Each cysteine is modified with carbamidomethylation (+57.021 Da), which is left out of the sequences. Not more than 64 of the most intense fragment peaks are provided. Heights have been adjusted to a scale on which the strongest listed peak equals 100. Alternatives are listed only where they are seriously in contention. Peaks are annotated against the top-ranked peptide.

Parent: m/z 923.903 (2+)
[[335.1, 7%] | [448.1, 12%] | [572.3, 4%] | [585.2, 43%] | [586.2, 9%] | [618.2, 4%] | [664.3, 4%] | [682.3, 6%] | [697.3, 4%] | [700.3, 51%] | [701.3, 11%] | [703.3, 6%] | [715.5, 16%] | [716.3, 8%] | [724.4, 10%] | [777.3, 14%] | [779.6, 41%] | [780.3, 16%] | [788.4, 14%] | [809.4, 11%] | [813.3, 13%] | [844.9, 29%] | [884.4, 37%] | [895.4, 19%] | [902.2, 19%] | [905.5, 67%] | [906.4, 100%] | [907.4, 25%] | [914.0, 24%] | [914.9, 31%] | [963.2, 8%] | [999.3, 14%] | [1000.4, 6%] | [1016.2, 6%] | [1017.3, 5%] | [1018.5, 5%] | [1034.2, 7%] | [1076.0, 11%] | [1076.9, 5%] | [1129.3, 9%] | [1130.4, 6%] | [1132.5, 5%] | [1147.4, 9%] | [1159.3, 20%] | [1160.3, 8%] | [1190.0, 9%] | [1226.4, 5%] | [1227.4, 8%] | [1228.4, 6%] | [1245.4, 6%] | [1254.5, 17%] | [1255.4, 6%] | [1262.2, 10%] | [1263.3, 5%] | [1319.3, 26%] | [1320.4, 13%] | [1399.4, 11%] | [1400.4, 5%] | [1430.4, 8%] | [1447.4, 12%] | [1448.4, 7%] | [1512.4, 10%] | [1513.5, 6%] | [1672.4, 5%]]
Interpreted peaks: y2 = 335.1 | y3 = 448.1 | y4 = 585.2 | y5 = 700.3 | y6 = 813.3 | y7 = 884.4 | y8 = 999.3 | y9 = 1159.3 | y10 = 1319.3 | y11 = 1447.4 | y11++ = 724.4 | y12++ = 788.4 | y13++ = 844.9 | y14++ = 895.4 | b8 = 963.2 | b10 = 1147.4 | b12 = 1399.4 | b13 = 1512.4 | y5-H2O = 682.3 | b9-H2O = 1016.2 | b10-H2O = 1129.3 | b11-NH3 = 1245.4 | precursor-H2O++ = 914.9 | y4 M+1 = 586.2 | y5 M+1 = 701.3 | y8 M+1 = 1000.4 | y9 M+1 = 1160.3 | y10 M+1 = 1320.4 | b12 M+1 = 1400.4 | y11 M+1 = 1448.4 | b13 M+1 = 1513.5
Possible identities: {"GTIQQCCDAIDHLCR": "very high"}
Modified residues: only the fixed ones
Bond coverage: 13 of 14
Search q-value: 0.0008
From protein: DNA-dependent protein kinase catalytic subunit (PRKDC, P78527)
Position in protein: 1122-1136

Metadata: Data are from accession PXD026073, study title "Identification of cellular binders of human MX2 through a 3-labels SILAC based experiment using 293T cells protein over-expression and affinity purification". Species sampled: Homo sapiens. Sample details: strain: 293T; material: cell lysate; extract: streptavidin affinity purification. Digest: trypsin. The mass spectrometer was LTQ Orbitrap Velos. Fragment m/z values are accurate only to about 0.5.